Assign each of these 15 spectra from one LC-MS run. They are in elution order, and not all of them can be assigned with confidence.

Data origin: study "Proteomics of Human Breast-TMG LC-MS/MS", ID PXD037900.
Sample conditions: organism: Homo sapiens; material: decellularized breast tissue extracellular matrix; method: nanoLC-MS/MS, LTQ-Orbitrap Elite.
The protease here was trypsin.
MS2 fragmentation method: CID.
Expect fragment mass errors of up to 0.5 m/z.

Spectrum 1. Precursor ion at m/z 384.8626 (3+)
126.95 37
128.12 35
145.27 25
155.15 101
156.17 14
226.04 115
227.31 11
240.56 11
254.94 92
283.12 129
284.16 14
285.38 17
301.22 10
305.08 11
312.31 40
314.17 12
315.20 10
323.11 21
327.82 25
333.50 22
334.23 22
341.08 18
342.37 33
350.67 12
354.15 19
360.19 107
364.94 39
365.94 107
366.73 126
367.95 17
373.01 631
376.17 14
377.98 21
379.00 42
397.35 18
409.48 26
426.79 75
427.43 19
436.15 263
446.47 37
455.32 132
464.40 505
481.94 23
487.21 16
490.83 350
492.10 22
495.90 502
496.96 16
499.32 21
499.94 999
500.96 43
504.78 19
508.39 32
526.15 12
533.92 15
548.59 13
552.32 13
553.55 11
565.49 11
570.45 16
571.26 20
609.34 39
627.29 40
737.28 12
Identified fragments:
323.11  y6++
436.15  y8++
464.40  y9++
499.94  y10++
365.94  y11+++
155.15  b2
226.04  b3
508.39  b6
254.94  b6++
446.47  b10++
627.29  y6-H2O
455.32  y9-H2O++
490.83  y10-H2O++
283.12  b4 or b7++
360.19  y11-H2O+++ or y11-NH3+++
Call: GPAGPQGP(+15.99)RGDK
Match probability: 0.65
Next best: GPAGP(+15.99)QGPRGDK - 0.05
The fragments leave the site open.

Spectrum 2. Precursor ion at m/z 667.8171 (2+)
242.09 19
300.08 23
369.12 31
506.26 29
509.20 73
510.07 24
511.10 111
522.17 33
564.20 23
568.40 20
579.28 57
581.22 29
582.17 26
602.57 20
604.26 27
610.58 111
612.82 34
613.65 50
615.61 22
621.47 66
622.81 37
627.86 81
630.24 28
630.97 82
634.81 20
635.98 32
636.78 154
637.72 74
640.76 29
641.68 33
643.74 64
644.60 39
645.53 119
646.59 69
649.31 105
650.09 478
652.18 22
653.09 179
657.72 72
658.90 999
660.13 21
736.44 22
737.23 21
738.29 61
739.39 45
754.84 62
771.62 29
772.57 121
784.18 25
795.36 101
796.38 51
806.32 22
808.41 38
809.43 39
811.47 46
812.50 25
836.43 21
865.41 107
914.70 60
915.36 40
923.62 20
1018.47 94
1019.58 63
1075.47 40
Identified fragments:
811.47  y9
581.22  b7
808.41  b10
1018.47  b12
1075.47  b13
300.08  y3-NH3
509.20  y5-H2O
506.26  b6-H2O
564.20  b7-NH3
658.90  parent-H2O++
510.07  y5-H2O 13C
812.50  y9 13C
Call: GPSGPQGP(+15.99)GGPP(+15.99)GP(+15.99)K
Match probability: 0.30
Next best: GPSGP(+15.99)QGP(+15.99)GGPP(+15.99)GPK - 0.10; GPSGPQGP(+15.99)GGP(+15.99)P(+15.99)GPK - 0.05; GPSGP(+15.99)QGP(+15.99)GGPPGP(+15.99)K - 0.05
The fragments leave the site open.

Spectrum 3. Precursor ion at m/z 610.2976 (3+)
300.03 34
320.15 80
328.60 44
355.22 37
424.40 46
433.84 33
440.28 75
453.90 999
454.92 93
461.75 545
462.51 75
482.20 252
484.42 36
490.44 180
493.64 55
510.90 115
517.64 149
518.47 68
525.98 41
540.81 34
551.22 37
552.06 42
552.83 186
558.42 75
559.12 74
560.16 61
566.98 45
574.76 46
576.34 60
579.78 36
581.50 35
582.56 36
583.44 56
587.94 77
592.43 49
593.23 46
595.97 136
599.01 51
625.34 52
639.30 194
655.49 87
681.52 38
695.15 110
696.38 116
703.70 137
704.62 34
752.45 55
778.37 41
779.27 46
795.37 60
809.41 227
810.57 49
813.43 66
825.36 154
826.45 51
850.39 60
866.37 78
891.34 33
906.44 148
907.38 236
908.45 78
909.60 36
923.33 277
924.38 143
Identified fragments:
639.30  y7
320.15  y7++
696.38  y8
809.41  y9
906.44  y10
453.90  y10++
482.20  y11++
517.64  y12++
574.76  y13++
695.15  y16++
440.28  b5
795.37  b9
866.37  b10
923.33  b11
461.75  b11++
510.90  b12++
595.97  b14++
810.57  y9 13C
924.38  b11 13C
Call: VGP(+15.99)P(+15.99)GPSGNAGPP(+15.99)GPP(+15.99)GPAGK
Match probability: 0.20
Next best: VGPP(+15.99)GP(+15.99)SGNAGPP(+15.99)GPP(+15.99)GPAGK - 0.10
The fragments leave the site open.

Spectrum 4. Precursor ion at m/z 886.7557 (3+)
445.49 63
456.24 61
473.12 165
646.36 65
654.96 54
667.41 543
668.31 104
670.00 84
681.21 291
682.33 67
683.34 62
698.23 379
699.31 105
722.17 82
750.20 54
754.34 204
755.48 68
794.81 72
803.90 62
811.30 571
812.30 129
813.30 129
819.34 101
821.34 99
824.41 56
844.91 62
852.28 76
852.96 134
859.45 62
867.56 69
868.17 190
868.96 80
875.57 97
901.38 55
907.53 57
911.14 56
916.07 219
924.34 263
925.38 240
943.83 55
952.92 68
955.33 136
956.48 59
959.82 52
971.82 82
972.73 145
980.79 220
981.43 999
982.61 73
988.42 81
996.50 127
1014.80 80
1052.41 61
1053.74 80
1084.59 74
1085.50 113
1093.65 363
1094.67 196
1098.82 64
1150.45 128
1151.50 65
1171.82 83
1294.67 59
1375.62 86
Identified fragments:
667.41  y7
754.34  y8
1052.41  y12
654.96  y14++
852.28  y19++
981.43  y22++
1093.65  y25++
1150.45  y26++
473.12  b5
698.23  b8
955.33  b11
803.90  b18++
952.92  b22++
996.50  b23++
1084.59  y25-H2O++
681.21  b8-NH3
794.81  b18-H2O++
943.83  b22-H2O++
811.30  y9 or b9
868.17  b10 or b20++
668.31  y7 13C
682.33  b8-NH3 13C
699.31  b8 13C
755.48  y8 13C
956.48  b11 13C
Call: GFPGNPGAP(+15.99)GSP(+15.99)GPAGQQGAIGSP(+15.99)GPAGPR
Match probability: 0.30

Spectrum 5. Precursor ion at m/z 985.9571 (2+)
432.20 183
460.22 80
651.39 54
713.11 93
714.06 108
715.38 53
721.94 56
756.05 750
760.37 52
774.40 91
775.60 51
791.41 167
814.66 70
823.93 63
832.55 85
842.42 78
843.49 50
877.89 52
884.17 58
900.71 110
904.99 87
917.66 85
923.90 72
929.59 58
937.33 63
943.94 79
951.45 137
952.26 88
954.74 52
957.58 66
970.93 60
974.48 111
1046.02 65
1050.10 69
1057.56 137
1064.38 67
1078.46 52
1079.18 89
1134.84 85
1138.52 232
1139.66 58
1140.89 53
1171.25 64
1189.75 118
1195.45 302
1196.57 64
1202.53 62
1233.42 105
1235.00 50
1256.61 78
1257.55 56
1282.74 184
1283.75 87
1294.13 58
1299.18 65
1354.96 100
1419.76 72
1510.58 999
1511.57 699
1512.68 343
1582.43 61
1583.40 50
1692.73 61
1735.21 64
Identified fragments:
714.06  y6
842.42  y7
1138.52  y10
1195.45  y11
1282.74  y12
1510.58  y14
756.05  y14++
791.41  y15++
900.71  y17++
460.22  b5
832.55  b9
929.59  b10
1057.56  b11
1256.61  b13
1419.76  b14
1692.73  b17
432.20  a5
843.49  y7 13C
1139.66  y10 13C
1196.57  y11 13C
1257.55  b13 13C
1283.75  y12 13C
1511.57  y14 13C
Call: LGFAAPMSGPQAQYGTDMK isolated at M+1
Match probability: 0.99
Modifications: none
Elemental formula: C86H132N22O27S2
Bond coverage: 12 of 18
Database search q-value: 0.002

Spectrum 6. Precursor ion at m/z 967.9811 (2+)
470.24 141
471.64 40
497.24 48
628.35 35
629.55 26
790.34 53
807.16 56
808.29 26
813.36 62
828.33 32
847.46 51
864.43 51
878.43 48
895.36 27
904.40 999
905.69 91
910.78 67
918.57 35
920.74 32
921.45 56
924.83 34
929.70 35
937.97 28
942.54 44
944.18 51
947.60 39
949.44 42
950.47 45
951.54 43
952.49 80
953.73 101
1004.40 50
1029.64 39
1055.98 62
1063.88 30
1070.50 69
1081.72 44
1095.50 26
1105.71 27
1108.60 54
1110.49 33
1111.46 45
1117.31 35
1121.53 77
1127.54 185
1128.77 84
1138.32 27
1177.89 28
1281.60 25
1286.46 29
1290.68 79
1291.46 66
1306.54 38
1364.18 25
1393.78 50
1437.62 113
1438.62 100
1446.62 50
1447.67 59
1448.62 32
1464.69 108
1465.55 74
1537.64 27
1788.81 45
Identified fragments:
470.24  y4
628.35  y6
813.36  y8
942.54  y9
1070.50  y11
1127.54  y12
1290.68  y13
1437.62  y14
497.24  b5
807.16  b7
864.43  b8
921.45  b9
1121.53  b11
1306.54  b13
1464.69  b15
1110.49  y12-NH3
790.34  b7-NH3
847.46  b8-NH3
904.40  b9-NH3
1446.62  b15-H2O
1447.67  b15-NH3
808.29  b7 13C
1438.62  y14 13C
1448.62  b15-NH3 13C
1465.55  b15 13C
Call: NPDAVFYGGAEGQSAPLLK isolated at M+1
Match probability: 0.99
Modifications: none
Elemental formula: C87H132N22O28
Bond coverage: 9 of 18
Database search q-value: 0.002

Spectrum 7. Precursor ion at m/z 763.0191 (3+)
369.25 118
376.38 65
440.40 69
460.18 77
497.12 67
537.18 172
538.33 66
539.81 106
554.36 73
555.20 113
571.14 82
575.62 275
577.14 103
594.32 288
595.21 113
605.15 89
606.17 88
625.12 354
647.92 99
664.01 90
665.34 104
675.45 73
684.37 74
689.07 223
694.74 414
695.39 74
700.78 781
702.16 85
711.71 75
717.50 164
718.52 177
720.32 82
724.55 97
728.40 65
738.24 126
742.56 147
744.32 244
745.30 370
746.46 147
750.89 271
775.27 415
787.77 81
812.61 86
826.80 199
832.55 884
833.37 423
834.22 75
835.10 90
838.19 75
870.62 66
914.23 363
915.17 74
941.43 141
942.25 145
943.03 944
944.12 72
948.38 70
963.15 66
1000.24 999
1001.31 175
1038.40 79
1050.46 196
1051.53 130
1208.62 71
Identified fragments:
941.43  y9
539.81  y10++
575.62  y11++
625.12  y12++
775.27  y15++
832.55  y16++
914.23  y17++
1000.24  y19++
1050.46  y20++
700.78  y20+++
724.55  y21+++
460.18  b5
738.24  b7
1038.40  b10
1208.62  b12
720.32  b7-H2O
605.15  b6-H2O or b12++
Call: DATDGYDGGWVAHPGLVEPAMK isolated at M+1
Match probability: 0.99
Modifications: none
Elemental formula: C101H148N26O33S
Bond coverage: 10 of 21
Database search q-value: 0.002

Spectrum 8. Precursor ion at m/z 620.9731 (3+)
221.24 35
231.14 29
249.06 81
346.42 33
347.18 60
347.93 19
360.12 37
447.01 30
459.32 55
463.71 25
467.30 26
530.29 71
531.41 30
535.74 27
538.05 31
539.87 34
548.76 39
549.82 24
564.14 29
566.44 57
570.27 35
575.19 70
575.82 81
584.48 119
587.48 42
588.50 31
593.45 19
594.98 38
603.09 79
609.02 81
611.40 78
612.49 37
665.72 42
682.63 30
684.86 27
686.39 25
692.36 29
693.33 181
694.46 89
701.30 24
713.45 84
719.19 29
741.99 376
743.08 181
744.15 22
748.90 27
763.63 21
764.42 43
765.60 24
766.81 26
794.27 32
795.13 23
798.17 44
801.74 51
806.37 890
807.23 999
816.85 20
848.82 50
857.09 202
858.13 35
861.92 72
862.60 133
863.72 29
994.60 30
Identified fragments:
459.32  y4
530.29  y5
693.33  y6
764.42  y7
611.40  y10++
684.86  y11++
713.45  y12++
741.99  y13++
806.37  y14++
857.09  y15++
249.06  b2
548.76  b9++
584.48  b10++
665.72  b11++
701.30  b12++
360.12  b3-H2O
531.41  y5 13C
694.46  y6 13C
765.60  y7 13C
Call: FTEGGFRDWAYALAQK isolated at M+1
Match probability: 0.99
Modifications: none
Elemental formula: C87H122N22O24
Bond coverage: 10 of 15
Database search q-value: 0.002

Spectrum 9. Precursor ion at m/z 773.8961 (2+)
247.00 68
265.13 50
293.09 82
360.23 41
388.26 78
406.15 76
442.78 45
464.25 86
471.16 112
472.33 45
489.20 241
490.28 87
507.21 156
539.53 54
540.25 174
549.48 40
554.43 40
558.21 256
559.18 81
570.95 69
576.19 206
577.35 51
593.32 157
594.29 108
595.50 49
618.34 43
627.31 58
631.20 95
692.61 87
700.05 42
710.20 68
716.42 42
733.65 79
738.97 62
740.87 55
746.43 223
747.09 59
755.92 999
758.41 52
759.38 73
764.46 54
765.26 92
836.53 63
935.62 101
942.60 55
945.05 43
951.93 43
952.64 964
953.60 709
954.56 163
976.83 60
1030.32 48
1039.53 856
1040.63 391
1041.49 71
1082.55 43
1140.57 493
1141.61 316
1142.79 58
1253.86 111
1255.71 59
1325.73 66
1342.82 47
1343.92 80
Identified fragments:
464.25  y4
593.32  y5
952.64  y8
1039.53  y9
1140.57  y10
570.95  y10++
1253.86  y11
627.31  y11++
293.09  b2
406.15  b3
507.21  b4
594.29  b5
1082.55  b9
388.26  b3-H2O
489.20  b4-H2O
576.19  b5-H2O
265.13  a2
764.46  parent-H2O++
490.28  b4-H2O 13C
577.35  b5-H2O 13C
953.60  y8 13C
1040.63  y9 13C
1141.61  y10 13C
Call: EYLTSPYVEFIGK isolated at M+1
Match probability: 0.99
Modifications: none
Elemental formula: C74H108N14O22
Bond coverage: 6 of 12
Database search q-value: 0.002

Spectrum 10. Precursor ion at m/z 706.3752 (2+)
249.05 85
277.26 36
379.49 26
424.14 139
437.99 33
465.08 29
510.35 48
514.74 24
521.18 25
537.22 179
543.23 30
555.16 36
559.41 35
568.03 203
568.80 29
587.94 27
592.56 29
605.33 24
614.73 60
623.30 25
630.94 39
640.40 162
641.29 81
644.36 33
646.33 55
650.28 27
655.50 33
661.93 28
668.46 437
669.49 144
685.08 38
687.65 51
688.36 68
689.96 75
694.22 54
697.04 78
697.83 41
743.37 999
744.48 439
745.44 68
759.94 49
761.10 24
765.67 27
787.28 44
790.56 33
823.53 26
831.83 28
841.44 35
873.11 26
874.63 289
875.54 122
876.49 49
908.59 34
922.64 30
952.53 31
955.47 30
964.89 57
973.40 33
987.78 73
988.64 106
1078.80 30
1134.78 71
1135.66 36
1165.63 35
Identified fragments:
646.33  y6
743.37  y7
874.63  y8
1134.78  y10
568.03  y10++
277.26  b2
424.14  b3
537.22  b4
668.46  b5
1078.80  b9
1165.63  b10
650.28  b5-H2O
249.05  a2
640.40  a5
669.49  b5 13C
744.48  y7 13C
875.54  y8 13C
1135.66  y10 13C
Call: LYFLMPDVVSAR isolated at M+1
Match probability: 0.99
Modifications: none
Elemental formula: C66H103N15O17S
Bond coverage: 7 of 11
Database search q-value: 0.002

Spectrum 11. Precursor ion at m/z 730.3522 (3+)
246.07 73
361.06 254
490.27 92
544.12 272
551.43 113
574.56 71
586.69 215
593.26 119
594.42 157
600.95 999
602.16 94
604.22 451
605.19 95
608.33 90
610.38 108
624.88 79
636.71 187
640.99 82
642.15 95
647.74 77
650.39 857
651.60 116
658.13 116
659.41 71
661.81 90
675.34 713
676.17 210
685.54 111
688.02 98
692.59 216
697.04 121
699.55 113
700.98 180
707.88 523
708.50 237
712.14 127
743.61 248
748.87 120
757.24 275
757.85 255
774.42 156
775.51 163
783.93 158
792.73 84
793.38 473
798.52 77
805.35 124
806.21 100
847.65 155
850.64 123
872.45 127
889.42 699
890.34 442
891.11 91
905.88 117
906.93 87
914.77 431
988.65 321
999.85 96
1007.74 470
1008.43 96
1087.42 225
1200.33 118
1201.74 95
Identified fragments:
361.06  y2
490.27  y3
246.07  y3++
604.22  y4
675.34  y5
774.42  y6
889.42  y7
988.65  y8
551.43  y9++
608.33  y10++
692.59  y12++
805.35  b6
1087.42  b9
544.12  b9++
600.95  b10++
650.39  b11++
707.88  b12++
757.85  b13++
793.38  b14++
914.77  b16++
1007.74  b17++
872.45  y7-NH3
783.93  b14-H2O++
605.19  y4 13C
676.17  y5 13C
890.34  y7 13C
Call: FEYHDIPANLVDVANEWR isolated at M+1
Match probability: 0.99
Modifications: none
Elemental formula: C100H142N26O30
Bond coverage: 11 of 17
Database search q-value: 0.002

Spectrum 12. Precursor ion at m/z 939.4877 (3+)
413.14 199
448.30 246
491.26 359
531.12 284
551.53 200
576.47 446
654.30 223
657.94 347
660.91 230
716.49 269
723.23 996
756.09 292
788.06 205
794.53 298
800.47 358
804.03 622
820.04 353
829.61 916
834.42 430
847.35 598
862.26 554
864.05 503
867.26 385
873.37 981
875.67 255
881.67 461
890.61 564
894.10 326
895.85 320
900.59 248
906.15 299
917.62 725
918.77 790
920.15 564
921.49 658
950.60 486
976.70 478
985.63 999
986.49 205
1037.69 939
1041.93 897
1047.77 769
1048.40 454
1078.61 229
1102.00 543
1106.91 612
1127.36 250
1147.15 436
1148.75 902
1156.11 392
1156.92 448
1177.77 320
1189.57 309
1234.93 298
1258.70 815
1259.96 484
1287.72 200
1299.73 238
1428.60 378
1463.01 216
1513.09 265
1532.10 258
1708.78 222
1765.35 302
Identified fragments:
576.47  y5
723.23  y6
794.53  y7
1037.69  y9
660.91  y12++
985.63  y18++
1041.93  y19++
1106.91  y20++
1156.11  y21++
847.35  b8
834.42  b16++
890.61  b17++
1047.77  b20++
1299.73  y24-H2O++
716.49  b7-H2O
900.59  b9-H2O
Call: SLFSAVELAPRDPILGLNEAFNADTR
Match probability: 0.99
Modifications: none
Elemental formula: C125H198N34O40
Bond coverage: 10 of 25

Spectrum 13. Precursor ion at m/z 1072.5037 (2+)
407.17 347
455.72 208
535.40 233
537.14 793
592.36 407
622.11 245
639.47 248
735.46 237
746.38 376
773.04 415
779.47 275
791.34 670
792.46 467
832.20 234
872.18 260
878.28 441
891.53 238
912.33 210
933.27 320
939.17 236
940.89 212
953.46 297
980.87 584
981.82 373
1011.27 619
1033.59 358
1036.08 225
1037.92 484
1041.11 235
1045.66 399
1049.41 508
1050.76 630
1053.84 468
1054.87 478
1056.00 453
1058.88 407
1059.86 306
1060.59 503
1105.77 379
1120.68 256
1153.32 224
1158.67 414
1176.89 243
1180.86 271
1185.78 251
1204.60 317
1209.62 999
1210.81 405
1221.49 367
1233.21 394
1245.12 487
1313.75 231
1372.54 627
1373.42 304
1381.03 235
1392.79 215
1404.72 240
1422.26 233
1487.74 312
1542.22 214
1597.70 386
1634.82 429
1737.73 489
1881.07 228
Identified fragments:
407.17  y3
535.40  y4
592.36  y5
792.46  y7
1209.62  y11
1372.54  y12
1487.74  y13
1634.82  y14
891.53  y15++
1204.60  b10
735.46  y13-H2O++
1404.72  b12-H2O
1210.81  y11 13C
1373.42  y12 13C
Call: LFTFFDYGNVFAEGQPYK isolated at M+1
Match probability: 0.90
Modifications: none
Elemental formula: C105H139N21O28
Bond coverage: 10 of 17
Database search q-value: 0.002

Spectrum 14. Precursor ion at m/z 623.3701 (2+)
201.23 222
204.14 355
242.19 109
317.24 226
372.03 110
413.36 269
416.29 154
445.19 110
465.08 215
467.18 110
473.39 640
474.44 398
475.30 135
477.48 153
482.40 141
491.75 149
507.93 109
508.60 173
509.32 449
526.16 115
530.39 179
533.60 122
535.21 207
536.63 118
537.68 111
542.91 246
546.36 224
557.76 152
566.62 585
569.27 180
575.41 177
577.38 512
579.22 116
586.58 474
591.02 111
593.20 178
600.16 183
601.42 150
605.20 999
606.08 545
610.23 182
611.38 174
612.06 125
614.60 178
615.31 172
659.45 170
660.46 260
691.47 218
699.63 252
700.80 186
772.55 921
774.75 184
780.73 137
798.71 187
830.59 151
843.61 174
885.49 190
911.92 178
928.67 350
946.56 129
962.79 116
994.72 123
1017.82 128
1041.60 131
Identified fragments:
204.14  y2
317.24  y3
416.29  y4
473.39  y5
586.58  y6
699.63  y7
798.71  y8
546.36  b5
659.45  b6
772.55  b7
928.67  b9
201.23  a2
Call: DLAM(+15.99)VLLGVIGK isolated at M+1
Match probability: 0.99
Modifications: oxidation on M4
Elemental formula: C56H101N13O16S
Bond coverage: 7 of 11
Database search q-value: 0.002

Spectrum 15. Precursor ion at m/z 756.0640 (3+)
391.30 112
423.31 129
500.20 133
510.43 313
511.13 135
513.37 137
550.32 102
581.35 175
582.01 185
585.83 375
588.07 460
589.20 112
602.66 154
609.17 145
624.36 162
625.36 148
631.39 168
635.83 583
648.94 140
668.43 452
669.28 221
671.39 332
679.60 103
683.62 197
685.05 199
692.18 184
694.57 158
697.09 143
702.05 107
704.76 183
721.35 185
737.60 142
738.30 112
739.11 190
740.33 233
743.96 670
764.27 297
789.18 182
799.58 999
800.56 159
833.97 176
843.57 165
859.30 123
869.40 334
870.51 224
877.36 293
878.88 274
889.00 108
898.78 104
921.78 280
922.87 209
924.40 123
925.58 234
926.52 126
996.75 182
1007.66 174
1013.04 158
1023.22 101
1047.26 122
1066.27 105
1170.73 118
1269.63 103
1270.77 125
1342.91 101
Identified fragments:
423.31  y3
510.43  y4
581.35  y5
668.43  y6
925.58  y8
877.36  y17++
513.37  b6
550.32  b12++
1170.73  b13
585.83  b13++
1269.63  b14
635.83  b14++
764.27  b16++
799.58  b17++
878.88  b19++
721.35  y7-H2O
869.40  b19-H2O++ or b10-H2O
996.75  y9 or y20-H2O++
669.28  y6 13C
926.52  y8 13C
Call: IAASGLSASELVAVAWASASTFR isolated at M+1
Match probability: 0.90
Modifications: none
Elemental formula: C101H161N27O32
Bond coverage: 10 of 22
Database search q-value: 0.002